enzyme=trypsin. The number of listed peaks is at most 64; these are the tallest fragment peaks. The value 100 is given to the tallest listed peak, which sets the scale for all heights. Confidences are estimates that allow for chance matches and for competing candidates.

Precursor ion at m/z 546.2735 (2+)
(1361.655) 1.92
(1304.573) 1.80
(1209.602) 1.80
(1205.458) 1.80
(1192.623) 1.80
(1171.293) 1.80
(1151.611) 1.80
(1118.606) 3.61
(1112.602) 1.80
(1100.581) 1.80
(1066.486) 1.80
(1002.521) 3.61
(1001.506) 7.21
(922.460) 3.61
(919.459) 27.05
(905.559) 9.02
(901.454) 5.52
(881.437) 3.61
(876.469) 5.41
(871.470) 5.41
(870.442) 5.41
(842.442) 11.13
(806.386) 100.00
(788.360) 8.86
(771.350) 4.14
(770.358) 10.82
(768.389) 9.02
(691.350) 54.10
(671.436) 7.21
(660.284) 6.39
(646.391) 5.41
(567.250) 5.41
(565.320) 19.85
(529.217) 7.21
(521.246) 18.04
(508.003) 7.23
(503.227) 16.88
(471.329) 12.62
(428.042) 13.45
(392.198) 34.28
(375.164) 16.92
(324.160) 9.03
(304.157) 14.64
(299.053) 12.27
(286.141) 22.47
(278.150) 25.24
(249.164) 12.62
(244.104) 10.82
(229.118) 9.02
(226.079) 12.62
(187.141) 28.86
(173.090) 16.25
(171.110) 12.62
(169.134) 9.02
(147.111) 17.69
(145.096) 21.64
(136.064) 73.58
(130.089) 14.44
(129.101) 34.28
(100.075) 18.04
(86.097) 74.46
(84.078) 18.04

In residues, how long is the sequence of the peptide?
10 amino acid residues.

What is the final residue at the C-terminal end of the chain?
Lysine, K.

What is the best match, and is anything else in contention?
ATIDGLENMK
Posterior probability: 0.99

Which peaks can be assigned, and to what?
147.111 -> y1 | 278.150 -> y2 | 392.198 -> y3 | 521.246 -> y4 | 691.350 -> y6 | 806.386 -> y7 | 919.459 -> y8 | 173.090 -> b2 | 129.101 -> y1-18 | 130.089 -> y1-17 | 375.164 -> y3-17 | 503.227 -> y4-18 | 788.360 -> y7-18 | 901.454 -> y8-18 | 1002.521 -> y9-18 | 145.096 -> a2 | 171.110 -> internal-GL | 229.118 -> internal-ID | 286.141 -> internal-IDG | 84.078 -> imm(K-17) | 86.097 -> imm(L/I)

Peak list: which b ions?
b2.

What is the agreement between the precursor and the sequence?
The calculated value is m/z 546.2737, and the resulting error is -0.4 ppm.